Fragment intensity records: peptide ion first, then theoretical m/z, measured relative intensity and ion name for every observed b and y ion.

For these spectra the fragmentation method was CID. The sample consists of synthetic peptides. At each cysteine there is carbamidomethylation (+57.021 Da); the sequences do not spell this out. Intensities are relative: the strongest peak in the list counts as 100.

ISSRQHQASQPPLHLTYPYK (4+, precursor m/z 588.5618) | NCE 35
-----
201.1234, 4% (b2)
279.8157, 1% (b7^3)
285.6497, 2% (y4^2)
307.8325, 3% (y7^3)
310.1761, 2% (y2)
332.5054, 2% (b9^3)
345.5272, 1% (y8^3)
355.1906, 15% (b6^2)
375.1916, 1% (b10^3)
407.2289, 13% (y3)
410.2290, 5% (y10^3)
419.2199, 44% (b7^2)
439.8935, 1% (b12^3)
444.2565, 3% (b4)
454.7385, 23% (b8^2)
461.2451, 18% (y7^2)
477.5881, 3% (b13^3)
481.9259, 2% (y12^3)
498.2545, 9% (b9^2)
505.6049, 2% (y13^3)
517.7871, 6% (y8^2)
523.2745, 41% (b14^3)
548.2911, 11% (y14^3)
560.9691, 12% (b15^3)
562.2838, 34% (b10^2)
566.3135, 8% (y9^2)
570.2922, 16% (y4)
572.3151, 7% (b5)
593.9774, 1% (y15^3)
610.8102, 5% (b11^2)
614.8398, 61% (y10^2)
636.6636, 1% (y16^3)
649.0062, 9% (b17^3)
659.3365, 5% (b12^2)
671.3399, 20% (y5)
678.8691, 3% (y11^2)
681.3571, 9% (b18^3)
688.6973, 4% (y17^3)
709.3740, 32% (b6)
715.8786, 29% (b13^2)
717.7080, 23% (y18^3)
722.3852, 20% (y12^2)
735.7115, 11% (b19^3)
746.7187, 100% (y19^3)
757.9037, 56% (y13^2)
784.4240, 32% (y6)
821.9330, 13% (y14^2)
840.9501, 3% (b15^2)
890.4625, 2% (y15^2)
891.4739, 5% (b16^2)
921.4828, 9% (y7)
973.0056, 12% (b17^2)
1123.5603, 4% (b10)
1131.6198, 3% (y9)
1228.6725, 9% (y10)
-----

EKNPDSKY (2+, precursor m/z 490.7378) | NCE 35
-----
182.0812, 38% (y1)
258.1448, 25% (b2)
362.1690, 25% (y6^2)
372.1878, 38% (b3)
397.2082, 100% (y3)
400.2009, 62% (b7^2)
426.2165, 38% (y7^2)
469.2405, 12% (b4)
584.2675, 50% (b5)
609.2878, 88% (y5)
723.3308, 75% (y6)
799.3945, 25% (b7)
-----

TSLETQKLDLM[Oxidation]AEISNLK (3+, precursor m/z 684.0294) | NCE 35
-----
260.1969, 4% (y2)
302.1711, 4% (b3)
374.2398, 12% (y3)
387.7214, 3% (y7^2)
394.7111, 3% (b7^2)
431.2137, 14% (b4)
451.2531, 3% (b8^2)
461.2718, 54% (y4)
508.7666, 7% (b9^2)
517.7812, 27% (y9^2)
532.2613, 3% (b5)
565.3086, 9% (b10^2)
574.3559, 45% (y5)
575.2946, 11% (y10^2)
631.8367, 10% (y11^2)
638.8263, 32% (b11^2)
660.3199, 13% (b6)
674.3448, 17% (b12^2)
695.8842, 17% (y12^2)
703.3985, 44% (y6)
738.8661, 17% (b13^2)
759.9135, 25% (y13^2)
774.4356, 65% (y7)
788.4149, 6% (b7)
795.4082, 12% (b14^2)
810.4373, 100% (y14^2)
838.9242, 18% (b15^2)
874.9586, 95% (y15^2)
895.9457, 4% (b16^2)
901.4989, 8% (b8)
921.4710, 29% (y8)
931.5006, 95% (y16^2)
952.4877, 13% (b17^2)
975.0166, 9% (y17^2)
1016.5259, 16% (b9)
1034.5551, 5% (y9)
1129.6100, 13% (b10)
1149.5820, 6% (y10)
1276.6454, 1% (b11)
-----

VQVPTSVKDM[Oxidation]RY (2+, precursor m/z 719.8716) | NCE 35
-----
228.1343, 27% (b2)
327.2027, 16% (b3)
338.1823, 2% (y2)
457.7237, 4% (y7^2)
485.2177, 67% (y3)
508.2475, 3% (y8^2)
525.3031, 27% (b5)
556.7739, 100% (y9^2)
600.2446, 12% (y4)
606.3081, 72% (y10^2)
612.3351, 6% (b6)
629.3347, 19% (b11^2)
670.3373, 9% (y11^2)
711.4036, 8% (b7)
728.3396, 8% (y5)
827.4080, 6% (y6)
839.4985, 2% (b8)
914.4400, 8% (y7)
954.5255, 61% (b9)
1015.4877, 6% (y8)
1112.5405, 100% (y9)
1211.6089, 15% (y10)
-----

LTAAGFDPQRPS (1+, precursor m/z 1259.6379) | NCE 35
-----
584.3151, 100% (y5)
1045.5061, 2% (y10)
1057.5425, 12% (b10)
1154.5953, 3% (b11)
-----

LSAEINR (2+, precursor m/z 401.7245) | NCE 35
-----
175.1190, 6% (y1)
201.1234, 39% (b2)
272.1605, 3% (b3)
289.1619, 10% (y2)
301.6665, 7% (y5^2)
345.1825, 3% (y6^2)
514.2871, 4% (b5)
531.2885, 21% (y4)
602.3256, 100% (y5)
689.3577, 26% (y6)
-----

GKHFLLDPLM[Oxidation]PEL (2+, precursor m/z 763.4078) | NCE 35
-----
358.1973, 57% (y3)
470.2510, 6% (b4)
505.2327, 10% (y4)
511.2951, 2% (b9^2)
583.3351, 10% (b5)
584.8128, 14% (b10^2)
618.3167, 2% (y5)
633.3392, 5% (b11^2)
670.8496, 3% (y11^2)
696.4191, 42% (b6)
697.8605, 55% (b12^2)
715.3695, 72% (y6)
734.8970, 4% (y12^2)
811.4461, 79% (b7)
830.3964, 27% (y7)
908.4988, 1% (b8)
943.4805, 8% (y8)
1021.5829, 14% (b9)
1056.5646, 6% (y9)
1168.6183, 100% (b10)
1203.6329, 2% (y10)
1265.6711, 2% (b11)
1340.6919, 5% (y11)
-----

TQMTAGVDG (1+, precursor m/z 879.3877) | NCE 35
-----
361.1540, 3% (b3)
418.1932, 4% (y5)
462.2017, 6% (b4)
519.2409, 13% (y6)
533.2388, 18% (b5)
590.2603, 10% (b6)
650.2814, 21% (y7)
689.3287, 100% (b7)
804.3557, 44% (b8)
-----

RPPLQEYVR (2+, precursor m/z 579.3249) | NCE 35
-----
175.1190, 14% (y1)
254.1611, 13% (b2)
274.1874, 3% (y2)
361.2032, 1% (b6^2)
437.2507, 48% (y3)
442.7349, 9% (b7^2)
452.7480, 10% (y7^2)
464.2980, 4% (b4)
492.2691, 13% (b8^2)
501.2744, 66% (y8^2)
566.2933, 3% (y4)
592.3566, 6% (b5)
694.3519, 9% (y5)
721.3992, 60% (b6)
807.4359, 6% (y6)
884.4625, 25% (b7)
904.4887, 35% (y7)
983.5309, 55% (b8)
1001.5414, 100% (y8)
-----

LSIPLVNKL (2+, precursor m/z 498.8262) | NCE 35
-----
201.1234, 5% (b2)
237.1577, 2% (y4^2)
260.1969, 2% (y2)
314.2074, 6% (b3)
342.2262, 12% (y6^2)
374.2398, 4% (y3)
398.7682, 23% (y7^2)
411.2602, 2% (b4)
433.2789, 26% (b8^2)
442.2842, 12% (y8^2)
473.3082, 3% (y4)
524.3442, 2% (b5)
586.3923, 2% (y5)
623.4127, 3% (b6)
683.4450, 100% (y6)
737.4556, 4% (b7)
796.5291, 10% (y7)
865.5505, 7% (b8)
883.5612, 3% (y8)
-----

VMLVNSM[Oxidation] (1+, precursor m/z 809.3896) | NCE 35
-----
231.1162, 1% (b2)
253.0853, 14% (y2)
344.2002, 35% (b3)
367.1282, 99% (y3)
443.2686, 34% (b4)
466.1966, 63% (y4)
557.3116, 71% (b5)
579.2807, 100% (y5)
644.3436, 91% (b6)
710.3212, 15% (y6)
-----